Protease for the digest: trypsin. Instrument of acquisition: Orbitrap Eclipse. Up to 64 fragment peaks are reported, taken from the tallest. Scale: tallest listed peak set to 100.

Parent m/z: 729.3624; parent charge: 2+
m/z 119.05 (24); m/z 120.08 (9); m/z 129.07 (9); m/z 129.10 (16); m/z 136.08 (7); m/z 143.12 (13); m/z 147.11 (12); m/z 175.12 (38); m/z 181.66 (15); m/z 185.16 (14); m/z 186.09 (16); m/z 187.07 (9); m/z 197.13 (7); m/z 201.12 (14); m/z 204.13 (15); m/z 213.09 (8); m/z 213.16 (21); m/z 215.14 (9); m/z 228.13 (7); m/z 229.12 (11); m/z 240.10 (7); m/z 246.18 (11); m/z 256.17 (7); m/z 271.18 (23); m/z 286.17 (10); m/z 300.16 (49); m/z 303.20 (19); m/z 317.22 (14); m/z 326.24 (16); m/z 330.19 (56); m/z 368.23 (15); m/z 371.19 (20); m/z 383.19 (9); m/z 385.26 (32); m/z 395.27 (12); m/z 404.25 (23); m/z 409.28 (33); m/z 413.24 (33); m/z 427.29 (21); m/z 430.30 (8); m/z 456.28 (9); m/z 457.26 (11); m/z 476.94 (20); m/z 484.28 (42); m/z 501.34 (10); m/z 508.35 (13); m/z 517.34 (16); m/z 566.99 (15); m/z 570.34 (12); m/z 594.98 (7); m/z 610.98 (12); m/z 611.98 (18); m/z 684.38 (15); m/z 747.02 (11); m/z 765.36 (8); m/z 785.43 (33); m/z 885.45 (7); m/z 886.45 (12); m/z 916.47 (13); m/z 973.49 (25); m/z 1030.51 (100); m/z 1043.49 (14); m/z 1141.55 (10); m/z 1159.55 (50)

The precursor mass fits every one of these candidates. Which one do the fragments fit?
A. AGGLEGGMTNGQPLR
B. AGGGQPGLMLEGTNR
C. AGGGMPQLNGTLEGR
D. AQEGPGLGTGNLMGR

A
In terms of matched b and y ions, the counts are 11 for A, 3 for B, 3 for C and 1 for D.

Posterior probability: 0.99
Assignments:
y1 175.12
y3 385.26
y5 570.34
y6 684.38
y7 785.43
y8 916.47
y9 973.49
y10 1030.51
y11 1159.55
b2 129.07
b3 186.09
y2-NH3 271.18
y3-NH3 368.23
y11-H2O 1141.55
internal GGL 228.13
internal GLE 300.16